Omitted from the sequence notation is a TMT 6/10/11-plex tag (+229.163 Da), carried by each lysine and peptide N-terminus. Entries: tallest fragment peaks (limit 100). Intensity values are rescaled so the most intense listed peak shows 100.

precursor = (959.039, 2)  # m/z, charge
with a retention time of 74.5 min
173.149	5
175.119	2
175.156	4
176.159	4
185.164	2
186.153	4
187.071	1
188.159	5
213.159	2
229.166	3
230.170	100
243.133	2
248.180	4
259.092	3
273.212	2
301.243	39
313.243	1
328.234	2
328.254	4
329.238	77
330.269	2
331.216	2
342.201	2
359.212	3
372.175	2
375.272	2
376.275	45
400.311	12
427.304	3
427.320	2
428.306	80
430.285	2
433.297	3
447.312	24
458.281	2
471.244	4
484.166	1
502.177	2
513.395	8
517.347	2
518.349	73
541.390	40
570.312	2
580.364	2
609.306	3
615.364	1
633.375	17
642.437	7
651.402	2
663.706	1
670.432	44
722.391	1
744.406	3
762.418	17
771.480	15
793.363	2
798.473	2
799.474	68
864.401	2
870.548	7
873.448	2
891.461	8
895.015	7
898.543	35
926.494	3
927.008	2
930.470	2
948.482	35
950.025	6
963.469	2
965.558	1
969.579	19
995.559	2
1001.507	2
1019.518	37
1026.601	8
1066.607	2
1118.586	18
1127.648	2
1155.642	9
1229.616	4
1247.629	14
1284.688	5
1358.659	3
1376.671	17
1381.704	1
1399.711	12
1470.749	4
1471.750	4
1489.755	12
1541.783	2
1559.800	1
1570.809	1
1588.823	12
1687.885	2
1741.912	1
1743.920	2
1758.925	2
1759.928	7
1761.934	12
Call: VVIEEVAGEEDAAK (very likely)
Formula: C78[13C]8H143N17[15N]2O29
Monoisotopic mass: 1916.0508 Da
Intensity explained: 89%
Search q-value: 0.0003
Source protein: Thioredoxin domain-containing protein 5 homolog (prtp, Q9VYV3)
Protein's organism: Drosophila melanogaster
Order not shown by the fragments: none
What each peak is: 230.170 [intact tag]; 428.306 [b2]; 329.238 [b1]; 518.349 [y3]; 799.474 [b5]; 376.275 [y1]; 670.432 [b4]; 541.390 [b3]; 301.243 [a1]; 1019.518 [y8]; 898.543 [b6]; 948.482 [y7]; 447.312 [y2]; 969.579 [b7]; 1118.586 [y9]; 1376.671 [y11]; 633.375 [y4]; 762.418 [y5]; 771.480 [a5]; 1247.629 [y10]; 1399.711 [b11]; 1489.755 [y12]; 400.311 [a2]; 1588.823 [y13]; 1155.642 [b9]; 1026.601 [b8]; 891.461 [y6]; 513.395 [a3]; 642.437 [a4]; 870.548 [a6]; 950.025 [p-H2O++]; 1284.688 [b10]; 1471.750 [y12-H2O]; 1229.616 [y10-H2O]; 471.244 [int VIEE]; 1470.749 [b12]; 1358.659 [y11-H2O]; 744.406 [y5-H2O]; 259.092 [int EE]; 372.175 [int IEE]; 873.448 [y6-H2O]; 1541.783 [b13]; 1127.648 [a9]; 930.470 [y7-H2O]; 430.285 [y2-NH3]; 213.159 [int VI]; 243.133 [int IE]; 1001.507 [y8-H2O]; 342.201 [int VIE]; 185.164 [int VI-CO]; 615.364 [y4-H2O]; 1570.809 [y13-H2O]; 1381.704 [b11-H2O]; 187.071 [int GE]

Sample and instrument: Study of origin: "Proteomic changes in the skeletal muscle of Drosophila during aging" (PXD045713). Sample from Drosophila melanogaster. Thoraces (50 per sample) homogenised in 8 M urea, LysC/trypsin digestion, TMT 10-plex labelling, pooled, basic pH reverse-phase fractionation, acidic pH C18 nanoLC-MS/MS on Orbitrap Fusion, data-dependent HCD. The sample: run type: fraction series; strain: w1118; material: thorax (skeletal muscle), male; mixed conditions: age 1 week and 8 weeks; fraction: 3. Digest: trypsin. MS/MS on Orbitrap Fusion, fragmentation by HCD.